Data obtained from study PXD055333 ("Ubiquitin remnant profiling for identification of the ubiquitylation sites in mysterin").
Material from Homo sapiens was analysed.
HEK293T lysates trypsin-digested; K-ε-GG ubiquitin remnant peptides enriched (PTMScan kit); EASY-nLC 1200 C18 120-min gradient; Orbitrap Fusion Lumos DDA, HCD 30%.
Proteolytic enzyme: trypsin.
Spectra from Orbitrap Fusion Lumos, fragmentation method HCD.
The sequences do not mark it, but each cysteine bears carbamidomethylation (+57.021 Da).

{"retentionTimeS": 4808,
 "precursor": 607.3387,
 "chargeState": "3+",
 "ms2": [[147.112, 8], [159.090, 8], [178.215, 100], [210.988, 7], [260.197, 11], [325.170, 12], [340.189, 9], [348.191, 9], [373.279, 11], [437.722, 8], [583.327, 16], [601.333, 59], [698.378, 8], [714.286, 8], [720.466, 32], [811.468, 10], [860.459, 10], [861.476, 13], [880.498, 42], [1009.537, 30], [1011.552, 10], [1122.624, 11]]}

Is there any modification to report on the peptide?
Reportable modification: yes; a diglycine remnant of ubiquitin on K2.

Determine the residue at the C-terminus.
Lysine (K).

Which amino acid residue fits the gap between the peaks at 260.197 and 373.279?
It works out to 113.082, which fits leucine or isoleucine (L/I) (residue mass 113.084).

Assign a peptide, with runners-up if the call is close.
SK(gg)VTAPLECSFLLLK
Confidence: very strong, 99%

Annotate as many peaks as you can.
{"147.112": "y1", "260.197": "y2", "373.279": "y3", "720.466": "y6", "880.498": "y7", "1009.537": "y8", "1122.624": "y9", "601.333": "b5", "698.378": "b6", "811.468": "b7", "583.327": "b5-H2O", "340.189": "internal-PLE", "348.191": "internal-SFL"}

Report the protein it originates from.
Zinc finger TRAF-type-containing protein 1 (ZFTRAF1, P0DTL6), residues 333 to 347.

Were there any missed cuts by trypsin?
There are none.

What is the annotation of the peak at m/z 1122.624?
What appears at m/z 1122.624 is y9, namely the last 9 residues (LECSFLLLK), charge 1+.